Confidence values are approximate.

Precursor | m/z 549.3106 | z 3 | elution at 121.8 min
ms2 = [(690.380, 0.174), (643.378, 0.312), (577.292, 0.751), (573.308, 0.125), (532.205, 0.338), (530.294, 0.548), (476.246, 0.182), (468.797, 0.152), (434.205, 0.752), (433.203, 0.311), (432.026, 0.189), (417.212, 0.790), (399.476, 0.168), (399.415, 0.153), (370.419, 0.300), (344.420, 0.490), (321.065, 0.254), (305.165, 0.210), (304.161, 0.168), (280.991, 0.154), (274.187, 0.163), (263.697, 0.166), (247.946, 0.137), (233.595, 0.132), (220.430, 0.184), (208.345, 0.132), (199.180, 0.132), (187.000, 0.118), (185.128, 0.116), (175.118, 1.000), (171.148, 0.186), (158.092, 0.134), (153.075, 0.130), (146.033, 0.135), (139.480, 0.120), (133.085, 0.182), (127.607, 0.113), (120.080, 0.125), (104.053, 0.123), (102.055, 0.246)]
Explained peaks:
  175.12 y1
  274.19 y2
  476.25 y4
  577.29 y5
  690.38 y6
  417.21 b3
  530.29 b4
  643.38 b5
  158.09 y1-NH3
  102.06 Imm-E
Proposed peptides:
#1 (+26)-VYQLLAELITSDVR - 90%
Mods: an acetaldehyde adduct on the N-terminus
Theoretical neutral mass: 1644.9087 Da
Explained intensity: 42%
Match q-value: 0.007
Source protein: Glycerol-3-phosphate acyltransferase (plsB, P58130)

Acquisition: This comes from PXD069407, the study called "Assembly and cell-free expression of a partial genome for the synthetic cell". The sample: material: cell-free expression reaction (PURE system); time: 16 h at 37 °C; extract: tryptic digest. Protease used: trypsin. The instrument was Q Exactive.